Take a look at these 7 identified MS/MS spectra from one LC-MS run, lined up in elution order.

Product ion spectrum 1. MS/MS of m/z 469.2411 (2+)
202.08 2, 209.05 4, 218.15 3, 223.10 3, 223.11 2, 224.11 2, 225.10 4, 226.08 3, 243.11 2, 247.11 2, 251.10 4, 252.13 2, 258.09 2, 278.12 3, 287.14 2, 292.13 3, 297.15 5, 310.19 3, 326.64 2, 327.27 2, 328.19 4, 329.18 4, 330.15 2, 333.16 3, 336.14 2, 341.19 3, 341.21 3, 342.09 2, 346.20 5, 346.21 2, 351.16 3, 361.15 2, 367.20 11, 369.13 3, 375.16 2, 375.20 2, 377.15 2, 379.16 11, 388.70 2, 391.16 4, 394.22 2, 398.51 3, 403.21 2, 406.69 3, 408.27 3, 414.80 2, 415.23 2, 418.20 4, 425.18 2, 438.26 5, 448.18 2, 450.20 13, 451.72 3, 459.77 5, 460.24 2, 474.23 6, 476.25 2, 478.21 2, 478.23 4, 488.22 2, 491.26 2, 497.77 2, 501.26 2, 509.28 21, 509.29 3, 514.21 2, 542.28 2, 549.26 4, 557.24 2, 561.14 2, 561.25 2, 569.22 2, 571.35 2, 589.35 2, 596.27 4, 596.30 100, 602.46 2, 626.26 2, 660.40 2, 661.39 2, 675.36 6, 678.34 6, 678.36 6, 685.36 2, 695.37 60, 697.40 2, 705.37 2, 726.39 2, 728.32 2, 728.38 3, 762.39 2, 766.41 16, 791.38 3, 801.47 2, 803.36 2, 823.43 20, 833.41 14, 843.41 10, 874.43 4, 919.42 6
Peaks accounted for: 218.15 is y2 +AK; 346.21 is y3 +Q; 509.28 is y4 +Y; 596.30 is y5 +S; 695.37 is y6 +V; 766.41 is y7 +A; 823.43 is y8 +G; 243.11 is b3 +NGA; 791.38 is b8; 329.18 is y3-17; 491.26 is y4-18; 678.34 is y6-17; 403.21 is y8-18^2+; 225.10 is b3-18; 226.08 is b3-17; 460.24 is parent-18^2+; 223.11 is internal SY-28; 251.10 is internal SY; 292.13 is internal YQ; 450.20 is internal SYQA; 478.23 is internal VSYQ
Interpretation: NGAVSYQAK - 99%

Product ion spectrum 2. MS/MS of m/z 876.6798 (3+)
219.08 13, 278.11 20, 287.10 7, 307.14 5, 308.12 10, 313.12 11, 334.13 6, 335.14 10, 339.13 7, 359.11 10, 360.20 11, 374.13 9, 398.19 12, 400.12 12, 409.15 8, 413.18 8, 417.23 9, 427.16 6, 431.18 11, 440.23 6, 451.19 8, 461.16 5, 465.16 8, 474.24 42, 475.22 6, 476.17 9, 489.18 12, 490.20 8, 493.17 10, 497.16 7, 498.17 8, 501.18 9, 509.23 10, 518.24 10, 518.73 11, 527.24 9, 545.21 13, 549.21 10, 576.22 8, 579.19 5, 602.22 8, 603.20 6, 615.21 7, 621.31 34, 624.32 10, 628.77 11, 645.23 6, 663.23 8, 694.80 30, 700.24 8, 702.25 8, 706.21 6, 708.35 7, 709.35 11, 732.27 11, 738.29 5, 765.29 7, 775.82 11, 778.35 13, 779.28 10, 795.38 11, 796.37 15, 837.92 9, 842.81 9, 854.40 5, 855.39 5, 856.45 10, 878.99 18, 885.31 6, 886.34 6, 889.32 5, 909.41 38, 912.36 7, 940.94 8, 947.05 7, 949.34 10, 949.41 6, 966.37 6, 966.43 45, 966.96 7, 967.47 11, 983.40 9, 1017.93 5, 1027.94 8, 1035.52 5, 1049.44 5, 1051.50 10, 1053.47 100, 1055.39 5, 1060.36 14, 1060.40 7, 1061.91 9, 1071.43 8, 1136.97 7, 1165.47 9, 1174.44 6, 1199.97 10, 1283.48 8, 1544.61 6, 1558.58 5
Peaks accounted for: 360.20 is y3 +GQR; 417.23 is y4 +G; 474.24 is y5 +G; 621.31 is y6 +F; 708.35 is y7 +S; 795.38 is y8 +S; 398.19 is y8^2+; 909.41 is y10 +GG; 966.43 is y11 +G; 1053.47 is y12 +S; 527.24 is y12^2+; 775.82 is y17^2+; 983.40 is y22^2+; 1199.97 is y27^2+; 489.18 is b6; 663.23 is b8 +SS; 949.34 is b12; 778.35 is y8-17; 949.41 is y11-17; 475.22 is y11-17^2+; 518.24 is y12-18^2+; 518.73 is y12-17^2+; 628.77 is y14-17^2+; 1017.93 is y23-18^2+; 1061.91 is y24-17^2+; 645.23 is b8-18; 702.25 is b9-18; 1060.36 is b13-18; 219.08 is internal MS; 278.11 is internal YGG; 335.14 is internal YGGG; 465.16 is internal GDEY
Interpretation: GGDAGMSSGGGDEYGGGYSGGGSSFGGGQR - 90%

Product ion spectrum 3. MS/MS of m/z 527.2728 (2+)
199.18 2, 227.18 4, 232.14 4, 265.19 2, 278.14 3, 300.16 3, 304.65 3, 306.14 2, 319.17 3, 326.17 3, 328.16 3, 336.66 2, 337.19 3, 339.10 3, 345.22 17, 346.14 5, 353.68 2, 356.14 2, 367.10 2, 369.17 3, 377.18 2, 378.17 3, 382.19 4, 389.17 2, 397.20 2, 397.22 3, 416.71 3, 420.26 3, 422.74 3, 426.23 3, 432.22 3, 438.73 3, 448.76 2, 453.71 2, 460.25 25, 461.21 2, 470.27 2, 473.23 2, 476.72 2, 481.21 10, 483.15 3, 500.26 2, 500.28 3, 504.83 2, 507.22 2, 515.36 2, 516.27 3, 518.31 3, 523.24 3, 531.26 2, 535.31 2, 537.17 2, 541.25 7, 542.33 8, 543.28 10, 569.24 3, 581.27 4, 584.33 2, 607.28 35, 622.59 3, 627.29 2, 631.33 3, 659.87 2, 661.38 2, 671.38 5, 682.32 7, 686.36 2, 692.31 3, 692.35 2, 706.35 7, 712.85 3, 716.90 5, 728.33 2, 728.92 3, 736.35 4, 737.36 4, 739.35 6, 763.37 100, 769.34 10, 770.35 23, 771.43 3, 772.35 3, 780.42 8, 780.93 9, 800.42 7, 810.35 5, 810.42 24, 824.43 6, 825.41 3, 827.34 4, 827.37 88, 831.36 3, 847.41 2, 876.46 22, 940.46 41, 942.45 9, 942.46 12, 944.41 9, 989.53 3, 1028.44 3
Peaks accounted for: 232.14 is y2 +GR; 345.22 is y3 +I; 460.25 is y4 +D; 607.28 is y5 +M(ox); 770.35 is y6 +Y; 827.37 is y7 +G; 940.46 is y8 +L; 227.18 is b2 +IL; 543.28 is y5-64; 706.35 is y6-64; 763.37 is y7-64; 810.35 is y7-17; 876.46 is y8-64; 481.21 is internal LGYM(ox); 483.15 is internal GYM(ox)D
Interpretation: ILGYM(ox)DIGR - 99%

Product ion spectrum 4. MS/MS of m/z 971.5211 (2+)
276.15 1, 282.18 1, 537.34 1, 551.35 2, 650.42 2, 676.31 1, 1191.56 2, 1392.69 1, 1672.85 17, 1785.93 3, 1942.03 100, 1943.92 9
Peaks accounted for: 276.15 is y2 +EK; 676.31 is y6; 1191.56 is y10; 1672.85 is y15; 1785.93 is y16 +I; 551.35 is b6; 650.42 is b7 +V; 1942.03 is parent; 282.18 is internal IPA
Interpretation: GVIPALVTPFRDGEVDEK - 90%

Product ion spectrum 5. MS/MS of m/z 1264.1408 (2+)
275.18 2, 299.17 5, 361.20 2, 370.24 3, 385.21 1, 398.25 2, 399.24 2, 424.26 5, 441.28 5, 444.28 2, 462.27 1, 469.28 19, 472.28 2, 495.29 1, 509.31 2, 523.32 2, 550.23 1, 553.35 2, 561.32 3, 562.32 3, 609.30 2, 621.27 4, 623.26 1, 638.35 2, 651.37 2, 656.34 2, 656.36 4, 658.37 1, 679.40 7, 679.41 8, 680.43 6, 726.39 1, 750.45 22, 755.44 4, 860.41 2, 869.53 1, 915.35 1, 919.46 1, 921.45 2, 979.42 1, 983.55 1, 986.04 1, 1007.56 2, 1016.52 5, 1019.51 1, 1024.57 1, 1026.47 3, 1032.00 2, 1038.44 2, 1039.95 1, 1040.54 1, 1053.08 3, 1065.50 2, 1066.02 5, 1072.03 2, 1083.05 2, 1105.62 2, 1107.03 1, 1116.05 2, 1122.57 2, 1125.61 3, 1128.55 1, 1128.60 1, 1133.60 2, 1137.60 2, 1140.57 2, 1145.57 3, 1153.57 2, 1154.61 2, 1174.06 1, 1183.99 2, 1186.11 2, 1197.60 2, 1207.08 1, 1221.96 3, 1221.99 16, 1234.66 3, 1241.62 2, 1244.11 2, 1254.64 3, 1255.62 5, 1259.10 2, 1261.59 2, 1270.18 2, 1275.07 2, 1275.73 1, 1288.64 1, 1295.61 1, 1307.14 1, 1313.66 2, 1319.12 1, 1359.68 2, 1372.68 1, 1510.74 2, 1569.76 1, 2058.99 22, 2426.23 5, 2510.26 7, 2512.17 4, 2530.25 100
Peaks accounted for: 361.20 is y2 +WR; 561.32 is y4 +TV; 919.46 is y7 +QTE; 1016.52 is y8 +P; 1145.57 is y9 +E; 1372.68 is y12 +AGV; 385.21 is b4; 656.36 is b7 +AVT; 755.44 is b8 +V; 983.55 is b10 +LD; 1154.61 is b12 +GN; 1128.55 is y9-17; 638.35 is b7-18; 1137.60 is b12-17; 1254.64 is parent-18^2+; 562.32 is y4 M+1
Interpretation: VLDGAVTVLDGNAGVEPQTETVWR picked at isotope +1 - 90%

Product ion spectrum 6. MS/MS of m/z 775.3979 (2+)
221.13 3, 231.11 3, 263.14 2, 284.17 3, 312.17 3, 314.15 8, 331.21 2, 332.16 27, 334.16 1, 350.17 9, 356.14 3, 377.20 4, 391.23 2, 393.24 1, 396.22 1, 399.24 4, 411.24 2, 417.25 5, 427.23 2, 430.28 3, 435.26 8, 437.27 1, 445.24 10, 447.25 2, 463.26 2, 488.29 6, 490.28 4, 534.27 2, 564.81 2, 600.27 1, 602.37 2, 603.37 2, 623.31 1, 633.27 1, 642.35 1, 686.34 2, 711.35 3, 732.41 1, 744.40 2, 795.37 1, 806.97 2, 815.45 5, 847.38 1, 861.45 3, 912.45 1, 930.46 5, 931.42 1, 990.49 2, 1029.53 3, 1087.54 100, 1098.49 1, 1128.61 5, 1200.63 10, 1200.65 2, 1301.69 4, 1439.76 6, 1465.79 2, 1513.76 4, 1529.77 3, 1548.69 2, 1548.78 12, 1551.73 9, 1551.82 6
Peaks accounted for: 377.20 is y3 +AMR; 490.28 is y4 +L; 603.37 is y5 +L; 732.41 is y6 +E; 861.45 is y7 +E; 990.49 is y8 +E; 1087.54 is y9 +P; 1200.63 is y10 +L; 1301.69 is y11 +T; 350.17 is b3 +FTT; 463.26 is b4 +L; 231.11 is b2-18; 332.16 is b3-18; 445.24 is b4-18; 221.13 is a2; 435.26 is a4; 356.14 is internal PEE; 711.35 is internal PEEELL
Interpretation: FTTLPEEELLAMR - 99%

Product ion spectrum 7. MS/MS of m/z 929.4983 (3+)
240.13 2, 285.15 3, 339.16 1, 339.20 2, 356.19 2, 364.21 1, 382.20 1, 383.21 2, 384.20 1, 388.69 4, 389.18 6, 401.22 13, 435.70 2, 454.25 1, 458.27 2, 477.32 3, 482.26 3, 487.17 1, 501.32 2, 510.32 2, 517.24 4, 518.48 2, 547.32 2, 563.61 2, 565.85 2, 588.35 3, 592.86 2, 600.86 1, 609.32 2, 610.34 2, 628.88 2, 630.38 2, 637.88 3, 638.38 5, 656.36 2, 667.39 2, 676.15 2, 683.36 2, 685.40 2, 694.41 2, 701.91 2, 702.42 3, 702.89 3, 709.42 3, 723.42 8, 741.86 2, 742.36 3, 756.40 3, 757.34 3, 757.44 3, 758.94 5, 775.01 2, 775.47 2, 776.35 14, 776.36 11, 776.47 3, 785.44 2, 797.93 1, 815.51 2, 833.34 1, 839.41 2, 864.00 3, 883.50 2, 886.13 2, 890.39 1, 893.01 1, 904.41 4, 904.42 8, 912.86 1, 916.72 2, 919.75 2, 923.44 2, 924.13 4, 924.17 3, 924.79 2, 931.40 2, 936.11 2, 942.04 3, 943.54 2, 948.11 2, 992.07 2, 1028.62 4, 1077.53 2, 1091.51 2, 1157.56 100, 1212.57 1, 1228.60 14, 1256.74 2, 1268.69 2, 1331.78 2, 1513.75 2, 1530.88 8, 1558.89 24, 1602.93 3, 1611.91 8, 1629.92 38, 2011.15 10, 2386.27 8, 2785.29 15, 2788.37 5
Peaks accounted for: 401.22 is y3 +PER; 776.36 is y6 +PYD; 388.69 is y6^2+; 904.42 is y7 +Q; 1157.56 is y10 +PGV; 1228.60 is y11 +A; 1268.69 is y24^2+; 477.32 is b4; 775.47 is b7 +AQV; 588.35 is b11^2+; 637.88 is b12^2+ +V; 1331.78 is b13 +G; 723.42 is b14^2+ +N; 1558.89 is b15 +L; 1629.92 is b16 +A; 864.00 is b17^2+ +P; 942.04 is b19^2+ +GV; 2011.15 is b20 +Q; 2386.27 is b23 +PYD; 383.21 is y3-18; 458.27 is b9-18^2+; 1028.62 is b10-18; 1256.74 is b12-18; 628.88 is b12-18^2+; 1611.91 is b16-18; 883.50 is b18-18^2+; 285.15 is internal QVG; 339.20 is internal LAPG; 389.18 is internal QPY
Interpretation: LHLLAQVGTLEVGNLAPGVQPYDPER - 99%

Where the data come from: The sample is from Caulobacter vibrioides NA1000. Sample details: strain: NA1000; material: whole cells. Digestion of the proteins employed trypsin. These spectra were measured on timsTOF Pro.